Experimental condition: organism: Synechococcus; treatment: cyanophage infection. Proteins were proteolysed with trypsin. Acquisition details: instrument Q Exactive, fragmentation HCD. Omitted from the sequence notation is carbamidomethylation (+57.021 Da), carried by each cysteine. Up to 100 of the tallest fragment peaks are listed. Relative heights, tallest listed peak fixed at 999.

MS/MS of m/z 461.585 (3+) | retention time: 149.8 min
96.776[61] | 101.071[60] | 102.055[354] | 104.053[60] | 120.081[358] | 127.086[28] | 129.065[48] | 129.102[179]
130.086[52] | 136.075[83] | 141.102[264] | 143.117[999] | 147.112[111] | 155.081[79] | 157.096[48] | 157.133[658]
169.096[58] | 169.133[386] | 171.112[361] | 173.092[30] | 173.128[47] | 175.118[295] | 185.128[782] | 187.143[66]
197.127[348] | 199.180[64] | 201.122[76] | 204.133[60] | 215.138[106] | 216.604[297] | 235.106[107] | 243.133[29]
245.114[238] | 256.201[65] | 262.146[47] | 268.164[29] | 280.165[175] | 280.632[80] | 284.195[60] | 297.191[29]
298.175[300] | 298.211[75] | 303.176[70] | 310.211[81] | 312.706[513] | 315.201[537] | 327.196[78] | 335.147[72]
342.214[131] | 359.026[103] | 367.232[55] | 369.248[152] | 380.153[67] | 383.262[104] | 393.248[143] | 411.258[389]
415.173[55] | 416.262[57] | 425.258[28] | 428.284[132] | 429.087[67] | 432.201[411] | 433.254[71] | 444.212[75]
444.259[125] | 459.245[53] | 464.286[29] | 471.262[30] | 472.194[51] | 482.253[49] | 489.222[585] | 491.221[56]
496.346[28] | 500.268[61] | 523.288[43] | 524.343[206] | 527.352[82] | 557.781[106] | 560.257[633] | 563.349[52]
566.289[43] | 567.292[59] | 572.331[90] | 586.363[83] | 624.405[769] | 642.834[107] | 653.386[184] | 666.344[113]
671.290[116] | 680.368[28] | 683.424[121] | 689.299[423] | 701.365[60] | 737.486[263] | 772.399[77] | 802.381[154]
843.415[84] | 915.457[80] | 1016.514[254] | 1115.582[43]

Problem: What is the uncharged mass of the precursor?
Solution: From (m/z − 1.00728) × 3 we get 1381.733 Da.

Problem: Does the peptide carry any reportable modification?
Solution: No, none to report.

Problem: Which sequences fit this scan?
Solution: AVPVTLIEAGPCR
Confidence: 99%

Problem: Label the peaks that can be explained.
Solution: 175.12: y1; 335.15: y2; 432.20: y3; 216.60: y3^2; 489.22: y4; 245.11: y4^2; 560.26: y5; 280.63: y5^2; 689.30: y6; 802.38: y7; 915.46: y8; 1016.51: y9; 1115.58: y10; 171.11: b2; 268.16: b3; 367.23: b4; 415.17: y3-17; 472.19: y4-17; 671.29: y6-18; 563.35: b6-18; 143.12: a2; 280.17: PVT-18 internal; 298.18: PVT internal; 411.26: PVTL internal; 524.34: PVTLI internal; 653.39: PVTLIE internal; 102.06: immonium E
Another precursor seems to contribute: AILPVLPAK, 2+, precursor 461.31. Ions: 147.11: y1; 185.13: b2; 298.21: b3; 315.20: y3; 428.28: y4; 527.35: y5; 624.41: y6; 737.49: y7